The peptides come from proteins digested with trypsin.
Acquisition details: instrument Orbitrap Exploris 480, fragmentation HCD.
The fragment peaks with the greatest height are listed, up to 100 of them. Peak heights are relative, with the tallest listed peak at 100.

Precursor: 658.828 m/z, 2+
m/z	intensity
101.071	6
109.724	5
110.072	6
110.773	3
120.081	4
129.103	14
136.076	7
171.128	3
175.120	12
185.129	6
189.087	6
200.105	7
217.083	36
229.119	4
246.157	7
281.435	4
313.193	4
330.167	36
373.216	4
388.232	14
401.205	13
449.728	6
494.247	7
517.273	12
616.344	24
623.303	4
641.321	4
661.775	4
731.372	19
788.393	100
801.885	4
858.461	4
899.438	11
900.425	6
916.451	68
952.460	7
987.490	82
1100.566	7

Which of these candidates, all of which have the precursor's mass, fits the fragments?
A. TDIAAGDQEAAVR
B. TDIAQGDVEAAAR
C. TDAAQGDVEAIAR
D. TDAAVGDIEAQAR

Option: B; peptide: TDIAQGDVEAAAR. Compare the matched b and y ions: 9 for A, 14 for B, 4 for C and 4 for D.

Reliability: firm, 99%
Matched peaks: 788.393 is y8, 987.490 is y10, 916.451 is y9, 217.083 is b2, 330.167 is b3, 616.344 is y6, 731.372 is y7, 388.232 is y4, 401.205 is b4, 517.273 is y5, 175.120 is y1, 494.247 is y10^2, 200.105 is internal AQ, 246.157 is y2, 1100.566 is y11, 185.129 is internal IA, 449.728 is y9-18^2, 101.071 is imm Q, 189.087 is a2, 229.119 is internal DI